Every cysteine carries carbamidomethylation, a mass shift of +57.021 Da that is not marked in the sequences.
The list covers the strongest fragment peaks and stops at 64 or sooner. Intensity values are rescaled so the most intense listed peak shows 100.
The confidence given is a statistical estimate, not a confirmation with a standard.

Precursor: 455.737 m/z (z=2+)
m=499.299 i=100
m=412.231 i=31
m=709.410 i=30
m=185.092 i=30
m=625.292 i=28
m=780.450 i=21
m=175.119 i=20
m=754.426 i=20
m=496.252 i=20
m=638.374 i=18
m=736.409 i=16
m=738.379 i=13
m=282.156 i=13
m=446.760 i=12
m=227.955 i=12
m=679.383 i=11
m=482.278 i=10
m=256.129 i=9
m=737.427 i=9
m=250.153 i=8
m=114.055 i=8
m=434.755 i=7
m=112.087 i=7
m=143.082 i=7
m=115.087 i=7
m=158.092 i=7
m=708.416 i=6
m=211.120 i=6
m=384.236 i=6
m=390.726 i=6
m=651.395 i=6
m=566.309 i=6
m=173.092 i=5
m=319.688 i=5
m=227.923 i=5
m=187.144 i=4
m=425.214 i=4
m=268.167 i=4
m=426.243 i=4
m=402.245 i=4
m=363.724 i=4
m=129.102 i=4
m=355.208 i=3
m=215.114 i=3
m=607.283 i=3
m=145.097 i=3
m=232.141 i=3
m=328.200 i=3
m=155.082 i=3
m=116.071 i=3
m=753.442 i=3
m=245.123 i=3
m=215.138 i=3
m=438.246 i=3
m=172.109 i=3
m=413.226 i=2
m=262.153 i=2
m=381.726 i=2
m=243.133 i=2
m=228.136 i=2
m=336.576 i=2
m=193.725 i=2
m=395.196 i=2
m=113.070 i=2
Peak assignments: {"175.119": "y1 +R", "262.153": "y2 +S", "425.214": "y3 +Y", "496.252": "y4 +A", "625.292": "y5 +E", "738.379": "y6 +I", "173.092": "b2 +AT", "158.092": "y1-NH3", "245.123": "y2-NH3", "607.283": "y5-H2O", "155.082": "b2-H2O", "268.167": "b3-H2O", "145.097": "a2", "112.087": "immonium R-NH3"}
Plausible peptides:
- ATIEAYSR (0.99)
PTMs: none | Matched intensity: 20% | Source protein: Annexin (Anxa7, G5C7G6) | Protein positions: 379-386 | Measured neutral mass: 909.459 Da

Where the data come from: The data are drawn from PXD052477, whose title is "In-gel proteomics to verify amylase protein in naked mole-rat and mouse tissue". Species in the dataset: Mus musculus and Heterocephalus glaber. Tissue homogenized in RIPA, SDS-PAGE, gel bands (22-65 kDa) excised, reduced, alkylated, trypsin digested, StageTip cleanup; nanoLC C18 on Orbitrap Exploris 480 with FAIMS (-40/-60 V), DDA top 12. Experimental condition: extract: in-gel tryptic digest. The enzyme used for digestion was trypsin. Fragmentation by HCD; spectra measured on Orbitrap Exploris 480.